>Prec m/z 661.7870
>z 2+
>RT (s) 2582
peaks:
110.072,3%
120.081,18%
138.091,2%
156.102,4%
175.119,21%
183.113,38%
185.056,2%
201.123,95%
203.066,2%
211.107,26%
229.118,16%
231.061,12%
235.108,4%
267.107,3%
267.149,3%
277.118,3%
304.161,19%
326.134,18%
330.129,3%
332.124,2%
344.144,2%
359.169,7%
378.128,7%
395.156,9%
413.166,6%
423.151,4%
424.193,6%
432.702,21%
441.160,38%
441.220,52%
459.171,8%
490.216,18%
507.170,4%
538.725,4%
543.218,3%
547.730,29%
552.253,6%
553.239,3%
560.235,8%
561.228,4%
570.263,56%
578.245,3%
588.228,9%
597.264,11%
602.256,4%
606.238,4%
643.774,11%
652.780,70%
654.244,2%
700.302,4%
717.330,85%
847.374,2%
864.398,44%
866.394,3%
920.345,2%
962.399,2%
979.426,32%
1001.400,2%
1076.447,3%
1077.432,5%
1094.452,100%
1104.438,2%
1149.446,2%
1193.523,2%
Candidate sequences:
1. EVDDFFEHER	99%
Modified residues: none
Elemental formula: C58H79N15O21
Precursor mass error: +1.5 ppm
Matched intensity: 88%
Species: Homo sapiens
Identified fragments: [(175.119, "y1"), (304.161, "y2"), (441.220, "y3"), (570.263, "y4"), (717.330, "y5"), (359.169, "y5++"), (864.398, "y6"), (432.702, "y6++"), (979.426, "y7"), (490.216, "y7++"), (1094.452, "y8"), (547.730, "y8++"), (1193.523, "y9"), (597.264, "y9++"), (229.118, "b2"), (344.144, "b3"), (459.171, "b4"), (606.238, "b5"), (424.193, "y3-NH3"), (552.253, "y4-H2O"), (553.239, "y4-NH3"), (700.302, "y5-NH3"), (847.374, "y6-NH3"), (962.399, "y7-NH3"), (1076.447, "y8-H2O"), (1077.432, "y8-NH3"), (538.725, "y8-H2O++"), (211.107, "b2-H2O"), (326.134, "b3-H2O"), (441.160, "b4-H2O"), (588.228, "b5-H2O"), (1001.400, "b8-H2O"), (201.123, "a2"), (578.245, "a5"), (652.780, "parent-H2O++"), (203.066, "int(DD-CO)"), (231.061, "int(DD)"), (267.107, "int(EH)"), (277.118, "int(FE)"), (330.129, "int(VDD)"), (378.128, "int(DDF)"), (543.218, "int(FEHE)"), (110.072, "H immonium"), (120.081, "F immonium")]

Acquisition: The sample was prepared from Homo sapiens. The digesting enzyme was trypsin. Precursors were fragmented using HCD.